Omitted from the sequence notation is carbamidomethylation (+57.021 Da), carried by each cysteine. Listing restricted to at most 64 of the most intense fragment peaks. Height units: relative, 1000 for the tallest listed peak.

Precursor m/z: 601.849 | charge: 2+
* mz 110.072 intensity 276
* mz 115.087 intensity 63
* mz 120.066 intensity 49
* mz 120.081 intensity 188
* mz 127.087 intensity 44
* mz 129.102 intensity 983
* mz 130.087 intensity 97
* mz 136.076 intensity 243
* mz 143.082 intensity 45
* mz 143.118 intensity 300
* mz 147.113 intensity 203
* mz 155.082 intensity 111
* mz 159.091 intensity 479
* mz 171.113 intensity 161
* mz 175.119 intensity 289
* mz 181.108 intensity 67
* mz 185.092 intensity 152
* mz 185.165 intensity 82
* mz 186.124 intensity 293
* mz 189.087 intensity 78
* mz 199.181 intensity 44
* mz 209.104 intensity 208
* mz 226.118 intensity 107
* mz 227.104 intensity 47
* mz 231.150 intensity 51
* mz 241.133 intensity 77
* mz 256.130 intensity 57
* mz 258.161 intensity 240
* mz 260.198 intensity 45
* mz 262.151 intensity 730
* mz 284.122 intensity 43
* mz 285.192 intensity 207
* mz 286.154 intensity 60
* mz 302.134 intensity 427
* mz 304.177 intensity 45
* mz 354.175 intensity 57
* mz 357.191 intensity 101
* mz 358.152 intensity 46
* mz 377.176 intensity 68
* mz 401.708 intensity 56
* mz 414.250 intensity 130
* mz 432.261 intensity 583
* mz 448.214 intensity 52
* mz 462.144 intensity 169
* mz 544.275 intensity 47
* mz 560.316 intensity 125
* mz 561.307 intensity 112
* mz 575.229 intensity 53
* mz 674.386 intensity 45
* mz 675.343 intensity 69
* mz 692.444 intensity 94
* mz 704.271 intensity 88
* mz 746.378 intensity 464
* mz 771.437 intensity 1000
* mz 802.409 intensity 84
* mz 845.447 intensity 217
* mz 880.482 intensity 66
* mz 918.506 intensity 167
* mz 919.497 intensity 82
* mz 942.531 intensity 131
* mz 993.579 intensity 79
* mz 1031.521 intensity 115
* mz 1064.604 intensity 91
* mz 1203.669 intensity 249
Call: VGKFPLLAN(deam)SR (almost certain)
Mods: deamidation on N9
Explained intensity: 43%
Backbone bonds with an ion: 7 of 10
Measured neutral mass: 1201.683 Da
Order not fixed by the main ion series: V1-K3
What each peak is:
120.081	F immonium
129.102	a2
175.119	y1
186.124	internal GK
262.151	y2
285.192	b3
377.176	y3
414.250	b4-H2O
432.261	b4
448.214	y4
544.275	y5-NH3
674.386	y6
771.437	y7
918.506	y8

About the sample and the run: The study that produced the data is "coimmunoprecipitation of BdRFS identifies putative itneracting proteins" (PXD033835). Sample from Brachypodium distachyon. Sample conditions: material: leaf; health: healthy; extract: co-immunoprecipitation eluate, in-gel trypsin digest. Digested with trypsin. Instrument for these spectra: Q Exactive HF. Peaks come from MaxQuant's processed lists, in which most multiply charged fragments are given as 1+.